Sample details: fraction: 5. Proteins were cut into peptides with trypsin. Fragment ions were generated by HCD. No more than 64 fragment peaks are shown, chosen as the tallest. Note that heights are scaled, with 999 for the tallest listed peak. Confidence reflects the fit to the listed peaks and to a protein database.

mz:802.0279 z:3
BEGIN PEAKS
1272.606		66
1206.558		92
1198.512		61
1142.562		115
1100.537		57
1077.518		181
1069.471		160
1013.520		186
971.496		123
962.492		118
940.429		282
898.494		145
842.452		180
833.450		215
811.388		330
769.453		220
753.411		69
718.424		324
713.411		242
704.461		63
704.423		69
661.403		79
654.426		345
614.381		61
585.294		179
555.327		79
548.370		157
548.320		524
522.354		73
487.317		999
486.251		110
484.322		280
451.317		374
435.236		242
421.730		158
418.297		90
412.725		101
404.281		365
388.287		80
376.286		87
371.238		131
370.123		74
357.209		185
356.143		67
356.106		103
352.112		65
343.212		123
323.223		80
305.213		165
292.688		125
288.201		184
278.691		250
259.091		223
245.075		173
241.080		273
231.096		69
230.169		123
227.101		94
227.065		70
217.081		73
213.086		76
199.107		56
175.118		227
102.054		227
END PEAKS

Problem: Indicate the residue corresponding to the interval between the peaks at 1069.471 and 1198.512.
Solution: The spacing comes out at 129.041. That corresponds to glutamate (E), residue mass 129.043.

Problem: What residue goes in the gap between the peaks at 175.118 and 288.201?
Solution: Taking the difference yields 113.083, in agreement with leucine or isoleucine (L/I), residue mass 113.084.

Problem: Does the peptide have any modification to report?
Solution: Yes. Modification entry: a TMTpro tag on the N-terminus, phosphorylation on T2 and oxidation on M15.

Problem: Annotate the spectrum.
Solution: 102.054: imm. E, 175.118: y(1), 199.107: int PE-CO, 217.081: int ED-CO, 227.065: int ED-H2O, 227.101: int PE, 231.096: int EE-CO, 241.080: int EE-H2O, 245.075: int ED, 259.091: int EE, 288.201: y(2), 305.213: tag ion, 356.143: int PEE, 371.238: y(3)-CH4SO, 376.286: a(1), 404.281: b(1), 435.236: y(3), 484.322: y(4)-CH4SO, 487.317: b(2)-H3PO4, 548.320: y(4), 585.294: b(2), 654.426: y(6)-CH4SO, 661.403: y(5), 713.411: b(4)-H3PO4, 718.424: y(6), 769.453: y(7)-CH4SO, 811.388: b(4), 833.450: y(7), 842.452: b(5)-H3PO4, 898.494: y(8)-CH4SO, 940.429: b(5), 962.492: y(8), 971.496: b(6)-H3PO4, 1013.520: y(9)-CH4SO, 1069.471: b(6), 1077.518: y(9), 1100.537: b(7)-H3PO4, 1142.562: y(10)-CH4SO, 1198.512: b(7), 1206.558: y(10)

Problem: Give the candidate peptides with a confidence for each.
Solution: (+304.21)-VT(+79.97)PEEEEEDEDGIIM(+15.99)IR
How sure: firm

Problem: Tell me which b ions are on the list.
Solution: b1, b2, b4, b5, b6 and b7.

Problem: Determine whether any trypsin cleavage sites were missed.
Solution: No missed cleavages.

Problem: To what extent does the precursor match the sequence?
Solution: m/z calculated: 802.0314. Resulting error: -4.4 ppm.

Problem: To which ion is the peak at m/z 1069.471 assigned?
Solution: m/z 1069.471 is assigned as b(6), that is, the first 6 residues (VTPEEE), charge 1+.